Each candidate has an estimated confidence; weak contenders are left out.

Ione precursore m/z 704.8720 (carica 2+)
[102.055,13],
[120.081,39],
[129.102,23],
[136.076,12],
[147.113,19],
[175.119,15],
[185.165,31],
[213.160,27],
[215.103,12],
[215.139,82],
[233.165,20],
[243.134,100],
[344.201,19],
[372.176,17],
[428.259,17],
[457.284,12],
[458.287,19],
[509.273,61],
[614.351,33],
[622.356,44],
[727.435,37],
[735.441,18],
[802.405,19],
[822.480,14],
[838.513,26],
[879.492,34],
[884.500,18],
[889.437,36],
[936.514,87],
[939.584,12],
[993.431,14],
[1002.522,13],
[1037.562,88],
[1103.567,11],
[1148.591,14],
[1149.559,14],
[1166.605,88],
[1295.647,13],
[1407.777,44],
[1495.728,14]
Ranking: {"LEETGGSIIGGTFK": "99%"}
Monoisotopic mass: 1407.7246 Da | Share of listed intensity explained: 60% | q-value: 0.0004 | Neutral mass: 1407.729 Da
Labelled peaks:
147.113  y1+
509.273  y5+
622.356  y6+
735.441  y7+
879.492  y9+
936.514  y10+
1037.562  y11+
1166.605  y12+
1295.647  y13+
243.134  b2+
372.176  b3+
129.102  y1-H2O+
1148.591  y12-H2O+
215.139  a2+
102.055  imm E
120.081  imm F

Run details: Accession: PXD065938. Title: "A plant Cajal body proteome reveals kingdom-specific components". The specimen is from Nicotiana benthamiana. The sample: material: leaf nuclear fractions and isolated Cajal bodies; extract: fluorescence-activated sorted nuclei and particles, crosslink reversed; method: label-free, Orbitrap Exploris 480, top20 HCD; pooled peak list. The protein sample was treated with trypsin for digestion. Processing: isotope clusters collapsed and converted to charge 1; other peaks left as measured.